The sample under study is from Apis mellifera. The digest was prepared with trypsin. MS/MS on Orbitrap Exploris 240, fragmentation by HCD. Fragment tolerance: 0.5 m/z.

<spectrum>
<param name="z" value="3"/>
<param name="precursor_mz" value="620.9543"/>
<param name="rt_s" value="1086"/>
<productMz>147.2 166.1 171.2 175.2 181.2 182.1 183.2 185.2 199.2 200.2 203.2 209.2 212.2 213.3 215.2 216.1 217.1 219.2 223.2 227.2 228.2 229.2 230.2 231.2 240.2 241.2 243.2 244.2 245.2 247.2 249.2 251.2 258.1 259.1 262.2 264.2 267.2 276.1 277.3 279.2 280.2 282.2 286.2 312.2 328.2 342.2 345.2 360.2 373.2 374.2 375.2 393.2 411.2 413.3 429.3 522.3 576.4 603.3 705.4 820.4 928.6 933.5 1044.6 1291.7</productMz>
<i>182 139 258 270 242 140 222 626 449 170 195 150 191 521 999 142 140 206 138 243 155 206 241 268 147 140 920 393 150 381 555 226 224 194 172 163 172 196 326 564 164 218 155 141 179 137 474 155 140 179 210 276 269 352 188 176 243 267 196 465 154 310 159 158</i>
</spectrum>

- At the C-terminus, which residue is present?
  Lysine (K).

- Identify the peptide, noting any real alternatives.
  - IEEPTTEQIDEYHEK | very high, 99%

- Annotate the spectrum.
  147.2: y1 +K
276.1: y2 +E
413.3: y3 +H
576.4: y4 +Y
705.4: y5 +E
820.4: y6 +D
933.5: y7 +I
312.2: y7 3+
1291.7: y10 +TEQ
243.2: b2 +IE
928.6: b8
1044.6: y8-NH3
522.3: y8-H2O 2+
215.2: a2

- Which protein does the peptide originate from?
  Acyltransferase (409905, A0A7M7R5S2), residues 306 to 320.

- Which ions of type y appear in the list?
  y1, y2, y3, y4, y5, y6, y7 and y10.

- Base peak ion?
  Peak m/z 215.2 -> a2: the first 2 residues (IE), charge 1+, minus CO.

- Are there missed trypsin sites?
  It has none.